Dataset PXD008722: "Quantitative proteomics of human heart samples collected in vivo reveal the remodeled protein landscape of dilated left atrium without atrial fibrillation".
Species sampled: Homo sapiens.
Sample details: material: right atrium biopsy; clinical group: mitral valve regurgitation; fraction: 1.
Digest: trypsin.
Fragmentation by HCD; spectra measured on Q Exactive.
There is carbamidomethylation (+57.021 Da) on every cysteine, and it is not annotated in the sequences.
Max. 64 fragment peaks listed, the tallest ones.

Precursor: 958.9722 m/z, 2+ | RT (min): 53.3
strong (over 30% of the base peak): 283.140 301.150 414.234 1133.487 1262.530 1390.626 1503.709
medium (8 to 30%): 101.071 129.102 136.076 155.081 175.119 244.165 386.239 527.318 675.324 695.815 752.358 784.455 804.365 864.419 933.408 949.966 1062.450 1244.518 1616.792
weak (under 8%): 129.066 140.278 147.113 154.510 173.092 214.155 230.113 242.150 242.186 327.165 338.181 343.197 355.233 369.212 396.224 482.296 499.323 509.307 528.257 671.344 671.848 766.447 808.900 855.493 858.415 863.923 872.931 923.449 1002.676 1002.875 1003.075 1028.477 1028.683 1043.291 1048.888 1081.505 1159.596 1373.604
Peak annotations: 175.12 = y1 | 338.18 = y2 | 528.26 = y3 | 675.32 = y4 | 804.37 = y5 | 933.41 = y6 | 1062.45 = y7 | 1133.49 = y8 | 1262.53 = y9 | 1390.63 = y10 | 695.82 = y10²⁺ | 1503.71 = y11 | 752.36 = y11²⁺ | 1616.79 = y12 | 808.90 = y12²⁺ | 872.93 = y13²⁺ | 923.45 = y14²⁺ | 173.09 = b2 | 301.15 = b3 | 414.23 = b4 | 527.32 = b5 | 784.46 = b7 | 855.49 = b8 | 1244.52 = y9-H2O | 1373.60 = y10-NH3 | 863.92 = y13-H2O²⁺ | 864.42 = y13-NH3²⁺ | 155.08 = b2-H2O | 283.14 = b3-H2O | 396.22 = b4-H2O | 509.31 = b5-H2O | 766.45 = b7-H2O | 386.24 = a4 | 499.32 = a5 | 949.97 = precursor-H2O²⁺ | 214.16 = internal QL-CO | 230.11 = internal TQ | 242.15 = internal QL | 242.19 = internal LK | 343.20 = internal TQL | 355.23 = internal QLL | 101.07 = imm. Q | 136.08 = imm. Y
Match: ATQLLKEAEEEFW[+3.9949]YR
Estimated probability: 90%
Other possibilities: none close
Monoisotopic mass: 1915.9316 Da; Cleavages seen: 14 of 14; From protein: NADH dehydrogenase [ubiquinone] 1 beta subcomplex subunit 9 (NDUFB9, Q9Y6M9); Position in protein: 60-74; Taxon: Homo sapiens; Neutral mass: 1915.930 Da; Order taken from the database: none